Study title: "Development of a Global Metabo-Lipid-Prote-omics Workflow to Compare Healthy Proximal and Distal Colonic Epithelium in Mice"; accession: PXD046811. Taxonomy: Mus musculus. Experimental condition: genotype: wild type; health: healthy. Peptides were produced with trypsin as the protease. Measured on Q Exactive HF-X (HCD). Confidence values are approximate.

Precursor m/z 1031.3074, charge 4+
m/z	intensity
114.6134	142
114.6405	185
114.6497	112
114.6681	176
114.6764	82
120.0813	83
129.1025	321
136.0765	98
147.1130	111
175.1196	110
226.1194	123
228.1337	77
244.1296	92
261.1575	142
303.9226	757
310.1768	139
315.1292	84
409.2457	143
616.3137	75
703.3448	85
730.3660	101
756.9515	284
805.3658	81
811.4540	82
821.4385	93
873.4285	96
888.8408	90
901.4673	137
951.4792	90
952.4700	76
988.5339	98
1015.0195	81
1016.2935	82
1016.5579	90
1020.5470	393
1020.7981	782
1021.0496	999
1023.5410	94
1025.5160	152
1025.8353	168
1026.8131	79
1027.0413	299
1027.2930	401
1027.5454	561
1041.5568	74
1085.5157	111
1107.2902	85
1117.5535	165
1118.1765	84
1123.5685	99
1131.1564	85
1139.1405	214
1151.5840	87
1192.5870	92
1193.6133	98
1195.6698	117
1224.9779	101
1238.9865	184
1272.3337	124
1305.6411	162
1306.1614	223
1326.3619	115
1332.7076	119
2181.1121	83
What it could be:
* KDGSASGTTLLEALDC[Carbamidomethyl]ILPPTRPTDK[Carbamyl]PLRLPLQDVYK (outside chance, 30%)
Precursor neutral mass: 4121.200 Da
What each peak is:
mz,ion
147.1130,y1
310.1768,y2
409.2457,y3
756.9515,y12 2+
1139.1405,y19 2+
244.1296,b2
805.3658,b9
616.3137,b13 2+
730.3660,b15 2+
129.1025,y1-H2O
226.1194,b2-H2O
1027.0413,parent-NH3 4+
136.0765,imm(Y)
1027.2930,parent-NH3 4+ iso1
1027.5454,parent-NH3 4+ iso2